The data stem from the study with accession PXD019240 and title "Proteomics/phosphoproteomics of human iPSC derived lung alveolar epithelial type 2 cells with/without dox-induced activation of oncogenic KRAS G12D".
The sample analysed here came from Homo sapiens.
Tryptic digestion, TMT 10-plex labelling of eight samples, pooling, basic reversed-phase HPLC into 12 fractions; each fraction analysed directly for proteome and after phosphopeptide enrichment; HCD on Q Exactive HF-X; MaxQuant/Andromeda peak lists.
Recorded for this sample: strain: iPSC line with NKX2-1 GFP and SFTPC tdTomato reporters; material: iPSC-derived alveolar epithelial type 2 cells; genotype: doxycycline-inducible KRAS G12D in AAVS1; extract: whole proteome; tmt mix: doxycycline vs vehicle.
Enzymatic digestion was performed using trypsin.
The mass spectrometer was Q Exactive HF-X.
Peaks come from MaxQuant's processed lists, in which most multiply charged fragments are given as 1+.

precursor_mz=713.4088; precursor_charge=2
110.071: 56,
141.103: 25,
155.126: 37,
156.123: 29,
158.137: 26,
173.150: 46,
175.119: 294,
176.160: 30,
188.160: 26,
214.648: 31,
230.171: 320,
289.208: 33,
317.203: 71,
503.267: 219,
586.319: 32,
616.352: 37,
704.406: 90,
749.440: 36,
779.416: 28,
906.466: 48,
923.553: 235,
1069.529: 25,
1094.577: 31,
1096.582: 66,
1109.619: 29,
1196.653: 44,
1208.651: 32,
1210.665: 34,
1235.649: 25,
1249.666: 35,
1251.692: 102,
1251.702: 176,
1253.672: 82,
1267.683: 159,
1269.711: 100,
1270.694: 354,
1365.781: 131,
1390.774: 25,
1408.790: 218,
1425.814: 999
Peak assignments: 175.119 = y1, 923.553 = y5, 1109.619 = y7, 317.203 = b1, 503.267 = b3, 616.352 = b4, 779.416 = b5, 1251.702 = b7, 289.208 = a1, 704.406 = p-H2O++, 1425.814 = p, 749.440 = int DLYK[+229.1629], 230.171 = tag ion
Suggested sequence: [+229.1629]-SADLYK[+229.1629]DR
Match probability: 95%
Runners-up: none
Mods: a TMT 6/10/11-plex tag on the N-terminus and a TMT 6/10/11-plex tag on K6
Calculated mass: 1424.8029 Da
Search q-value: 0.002
Neutral mass: 1424.803 Da